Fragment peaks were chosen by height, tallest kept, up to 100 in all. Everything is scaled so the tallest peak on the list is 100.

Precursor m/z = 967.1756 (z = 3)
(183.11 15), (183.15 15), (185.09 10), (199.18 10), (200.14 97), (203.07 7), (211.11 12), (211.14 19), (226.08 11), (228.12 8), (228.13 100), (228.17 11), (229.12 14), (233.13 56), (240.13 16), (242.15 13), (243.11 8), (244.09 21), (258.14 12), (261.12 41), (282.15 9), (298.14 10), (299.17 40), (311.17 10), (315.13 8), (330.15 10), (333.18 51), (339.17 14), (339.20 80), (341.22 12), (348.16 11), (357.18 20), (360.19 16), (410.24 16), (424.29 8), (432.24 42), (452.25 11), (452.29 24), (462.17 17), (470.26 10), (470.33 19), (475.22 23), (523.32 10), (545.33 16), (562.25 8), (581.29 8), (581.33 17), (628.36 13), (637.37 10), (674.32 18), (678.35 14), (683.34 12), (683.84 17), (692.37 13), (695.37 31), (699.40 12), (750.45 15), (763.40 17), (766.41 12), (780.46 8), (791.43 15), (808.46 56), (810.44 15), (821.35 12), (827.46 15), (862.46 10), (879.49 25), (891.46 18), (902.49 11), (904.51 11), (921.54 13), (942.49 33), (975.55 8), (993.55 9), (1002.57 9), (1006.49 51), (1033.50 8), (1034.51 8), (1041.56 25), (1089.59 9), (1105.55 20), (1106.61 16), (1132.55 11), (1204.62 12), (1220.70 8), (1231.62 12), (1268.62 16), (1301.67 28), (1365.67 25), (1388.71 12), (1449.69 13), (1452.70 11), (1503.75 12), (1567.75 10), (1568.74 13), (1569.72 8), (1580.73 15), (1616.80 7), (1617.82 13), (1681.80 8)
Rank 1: NIAPLQIENLILDSPYVDQAM(ox)IVGEK, secure, 99%
Modifications: oxidation on M21
Formula: C129H211N31O42S
Share of listed intensity explained: 62%
Bond coverage: 17 of 25
Order not fixed by the main ion series: N1-I2, P4-Q6, N9-L10, I11-D13, G24-K26
Peak identities:
200.14,a2
211.11,b2-NH3
228.13,b2
258.14,y2-H2O
282.15,b3-NH3
299.17,b3
315.13,DQA internal
330.15,SPY-H2O internal
333.18,y3
339.17,IEN-H2O internal
339.20,PLQ internal
341.22,NLI internal
348.16,SPY internal
357.18,IEN internal
360.19,PYV internal
410.24,APLQ internal
432.24,y4
452.29,PLQI internal
462.17,DQAM(ox) internal
470.26,IENL internal
475.22,PYVD internal
545.33,y5
581.33,PLQIE internal
628.36,y6-CH4SO
637.37,b6
674.32,PYVDQA internal
683.34,y12++
683.84,y12++ M+1
692.37,y6
695.37,PLQIEN internal
699.40,y7-CH4SO
750.45,b7
763.40,y7
827.46,y8-CH4SO
862.46,b8-NH3
879.49,b8
891.46,y8
942.49,y9-CH4SO
1006.49,y9
1041.56,y10-CH4SO
1089.59,b10-NH3
1105.55,y10
1106.61,b10
1204.62,y11-CH4SO
1268.62,y11
1301.67,y12-CH4SO
1365.67,y12
1388.71,y13-CH4SO
1452.70,y13

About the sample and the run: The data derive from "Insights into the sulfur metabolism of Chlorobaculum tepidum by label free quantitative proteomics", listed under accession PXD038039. Biological source: Chlorobaculum tepidum TLS. The sample: material: whole cell lysate; time: 20 hours post incubation. Protein digestion was performed with trypsin. Method used for fragmentation: HCD.